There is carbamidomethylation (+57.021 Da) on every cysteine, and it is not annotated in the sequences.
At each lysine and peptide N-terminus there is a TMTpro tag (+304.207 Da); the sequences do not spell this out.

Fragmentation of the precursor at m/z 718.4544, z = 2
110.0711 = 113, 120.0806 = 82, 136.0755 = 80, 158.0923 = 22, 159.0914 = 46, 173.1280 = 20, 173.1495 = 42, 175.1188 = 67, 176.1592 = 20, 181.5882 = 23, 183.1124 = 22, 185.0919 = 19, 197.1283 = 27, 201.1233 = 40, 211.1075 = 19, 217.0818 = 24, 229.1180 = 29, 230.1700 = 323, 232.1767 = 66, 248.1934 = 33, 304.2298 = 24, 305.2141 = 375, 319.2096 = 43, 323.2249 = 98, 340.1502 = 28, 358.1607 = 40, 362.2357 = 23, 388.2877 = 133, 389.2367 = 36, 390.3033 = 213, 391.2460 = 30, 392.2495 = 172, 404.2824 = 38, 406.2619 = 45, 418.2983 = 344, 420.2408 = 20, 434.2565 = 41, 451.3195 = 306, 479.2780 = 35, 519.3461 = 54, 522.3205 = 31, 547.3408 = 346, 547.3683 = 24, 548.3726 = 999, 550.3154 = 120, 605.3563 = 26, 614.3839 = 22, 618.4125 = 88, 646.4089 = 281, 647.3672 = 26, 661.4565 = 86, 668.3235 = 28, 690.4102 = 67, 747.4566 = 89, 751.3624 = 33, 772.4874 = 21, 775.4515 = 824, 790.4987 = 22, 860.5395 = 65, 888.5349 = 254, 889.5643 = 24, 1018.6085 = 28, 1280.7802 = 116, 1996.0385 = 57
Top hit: IEVEIPK
Estimated probability: 99%
Modified residues: only the fixed ones
Elemental formula: C54[13C]14H116N10[15N]4O18
Error: -0.0 ppm
Species: Mus musculus
Neutral mass: 1434.894 Da
Order not shown by the fragments: none
Matched peaks:
110.0711 = 113 (none), 120.0806 = 82 (none), 136.0755 = 80 (none), 158.0923 = 22 (none), 159.0914 = 46 (none), 173.1280 = 20 (none), 173.1495 = 42 (none), 175.1188 = 67 (none), 176.1592 = 20 (none), 181.5882 = 23 (none), 183.1124 = 22 (none), 185.0919 = 19 (none), 197.1283 = 27 (none), 201.1233 = 40 (int(EV-CO)), 211.1075 = 19 (int(EV-H2O)), 217.0818 = 24 (none), 229.1180 = 29 (int(EV)), 230.1700 = 323 (none), 232.1767 = 66 (none), 248.1934 = 33 (none), 304.2298 = 24 (none), 305.2141 = 375 (tag ion), 319.2096 = 43 (none), 323.2249 = 98 (none), 340.1502 = 28 (int(EVE-H2O)), 358.1607 = 40 (int(EVE)), 362.2357 = 23 (none), 388.2877 = 133 (none), 389.2367 = 36 (none), 390.3033 = 213 (a1), 391.2460 = 30 (none), 392.2495 = 172 (none), 404.2824 = 38 (none), 406.2619 = 45 (none), 418.2983 = 344 (b1), 420.2408 = 20 (none), 434.2565 = 41 (none), 451.3195 = 306 (y1), 479.2780 = 35 (none), 519.3461 = 54 (a2), 522.3205 = 31 (none), 547.3408 = 346 (b2), 547.3683 = 24 (none), 548.3726 = 999 (y2), 550.3154 = 120 (none), 605.3563 = 26 (none), 614.3839 = 22 (none), 618.4125 = 88 (a3), 646.4089 = 281 (b3), 647.3672 = 26 (none), 661.4565 = 86 (y3), 668.3235 = 28 (none), 690.4102 = 67 (none), 747.4566 = 89 (a4), 751.3624 = 33 (none), 772.4874 = 21 (y4-H2O), 775.4515 = 824 (b4), 790.4987 = 22 (y4), 860.5395 = 65 (a5), 888.5349 = 254 (b5), 889.5643 = 24 (y5), 1018.6085 = 28 (y6), 1280.7802 = 116 (none), 1996.0385 = 57 (none)

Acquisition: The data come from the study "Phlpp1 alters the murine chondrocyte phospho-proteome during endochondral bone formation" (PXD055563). The origin of the sample is Mus musculus. Sample conditions: material: chondrocytes; extract: total protein (unenriched); fraction: 05. Proteins were proteolysed with trypsin. The mass spectrometer used for acquisition was Orbitrap Fusion Lumos.